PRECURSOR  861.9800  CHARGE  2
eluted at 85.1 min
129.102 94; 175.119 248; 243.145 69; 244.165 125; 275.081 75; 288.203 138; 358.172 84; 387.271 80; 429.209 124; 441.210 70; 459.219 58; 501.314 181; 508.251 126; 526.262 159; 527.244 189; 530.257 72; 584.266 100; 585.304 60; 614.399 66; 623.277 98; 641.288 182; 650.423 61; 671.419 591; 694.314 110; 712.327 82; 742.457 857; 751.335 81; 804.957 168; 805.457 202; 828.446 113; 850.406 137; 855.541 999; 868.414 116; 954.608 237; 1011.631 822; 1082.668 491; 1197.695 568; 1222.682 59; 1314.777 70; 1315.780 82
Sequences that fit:
* [-17.0265]-QATK[+114.0429]DAGVIAGLNVLR - 0.99
Modified residues: cyclisation to pyroglutamate on the N-terminus and a diglycine remnant of ubiquitin on K4
Elemental formula: C74H127N23O24
Calculated monoisotopic mass: 1721.9424 Da
Share of listed intensity explained: 82%
Bond coverage: 12 of 15
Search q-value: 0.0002
Protein: Transcriptional coregulator SSA1 (A0A0F7SQV1)
Position in protein: 156-171
Protein's organism: Phaffia rhodozyma
Fragment matches: y1 (175.119) | y2 (288.203) | int. K[+114.0429]D (358.172) | y3 (387.271) | int. K[+114.0429]DA (429.209) | int. TK[+114.0429]D-H2O (441.210) | int. TK[+114.0429]D (459.219) | y4 (501.314) | b4-H2O (508.251) | b4 (526.262) | int. ATK[+114.0429]D (530.257) | y5 (614.399) | b5-H2O (623.277) | b5 (641.288) | y6 (671.419) | b6-H2O (694.314) | b6 (712.327) | y7 (742.457) | b7-H2O (751.335) | b8-H2O (850.406) | y8 (855.541) | b8 (868.414) | y9 (954.608) | y10 (1011.631) | y11 (1082.668) | y12 (1197.695)

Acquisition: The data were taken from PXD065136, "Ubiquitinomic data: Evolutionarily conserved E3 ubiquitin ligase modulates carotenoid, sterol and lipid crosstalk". Organism(s): Phaffia rhodozyma. Recorded for this sample: strain: CBS 6938; genotype: wild type; material: cells; time: 12 h culture; extract: K-ε-GG ubiquitin remnant peptide enrichment. Digest: trypsin. Instrument: Q Exactive HF-X (fragmentation by HCD).